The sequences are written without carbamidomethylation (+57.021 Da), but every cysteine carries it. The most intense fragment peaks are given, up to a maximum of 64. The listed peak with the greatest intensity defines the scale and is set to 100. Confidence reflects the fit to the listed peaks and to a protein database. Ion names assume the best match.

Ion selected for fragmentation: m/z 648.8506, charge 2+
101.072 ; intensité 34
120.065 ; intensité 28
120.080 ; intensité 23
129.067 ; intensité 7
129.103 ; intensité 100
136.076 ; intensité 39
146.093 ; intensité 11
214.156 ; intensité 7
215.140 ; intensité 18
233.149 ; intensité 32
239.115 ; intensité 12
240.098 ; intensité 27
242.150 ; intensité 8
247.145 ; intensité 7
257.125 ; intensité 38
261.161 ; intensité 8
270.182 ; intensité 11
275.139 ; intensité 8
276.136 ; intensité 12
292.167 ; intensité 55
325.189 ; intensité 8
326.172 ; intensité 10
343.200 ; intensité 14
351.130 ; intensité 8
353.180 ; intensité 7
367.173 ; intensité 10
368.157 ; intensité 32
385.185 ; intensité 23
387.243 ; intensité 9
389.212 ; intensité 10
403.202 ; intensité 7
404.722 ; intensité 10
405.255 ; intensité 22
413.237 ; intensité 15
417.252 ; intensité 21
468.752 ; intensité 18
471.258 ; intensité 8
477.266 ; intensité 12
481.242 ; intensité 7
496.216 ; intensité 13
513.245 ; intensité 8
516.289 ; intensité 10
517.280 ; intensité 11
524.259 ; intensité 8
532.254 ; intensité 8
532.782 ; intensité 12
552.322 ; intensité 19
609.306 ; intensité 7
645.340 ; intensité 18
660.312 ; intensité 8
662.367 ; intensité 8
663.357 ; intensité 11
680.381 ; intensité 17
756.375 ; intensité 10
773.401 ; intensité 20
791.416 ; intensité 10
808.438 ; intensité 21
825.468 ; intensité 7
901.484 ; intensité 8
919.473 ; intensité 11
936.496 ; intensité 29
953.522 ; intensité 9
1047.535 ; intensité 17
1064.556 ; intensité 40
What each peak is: 101.072 = immonium Q; 120.065 = y1; 120.080 = immonium F; 136.076 = immonium Y; 214.156 = internal-QL-CO; 215.140 = y2-H2O; 233.149 = y2; 242.150 = internal-QL; 257.125 = internal-QQ; 261.161 = internal-LF; 275.139 = b2-NH3; 276.136 = internal-FQ; 292.167 = b2; 343.200 = y3-H2O; 385.185 = internal-QQQ; 387.243 = b3-H2O; 404.722 = b6(2+); 405.255 = b3; 468.752 = b7(2+); 471.258 = y4-H2O; 513.245 = internal-QQQQ; 517.280 = internal-LFQQ; 532.254 = internal-FQQQ; 532.782 = b8(2+); 552.322 = b4; 662.367 = b5-H2O; 663.357 = b5-NH3; 680.381 = b5; 791.416 = b6-NH3; 808.438 = b6; 919.473 = b7-NH3; 936.496 = b7; 1047.535 = b8-NH3; 1064.556 = b8
Hits:
* YKLFQQQQLT: confident
PTMs: none; Precursor mass error: -0.6 ppm; Species: Homo sapiens; Stretches of unproven order: Y1-K2

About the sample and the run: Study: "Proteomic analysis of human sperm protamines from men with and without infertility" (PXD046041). Taxon: Homo sapiens. Recorded for this sample: material: sperm; extract: acid-extracted protamines, gel bands of protamine 1 and 2. Proteolytic enzyme: trypsin. The peptides were measured on Orbitrap Fusion Lumos.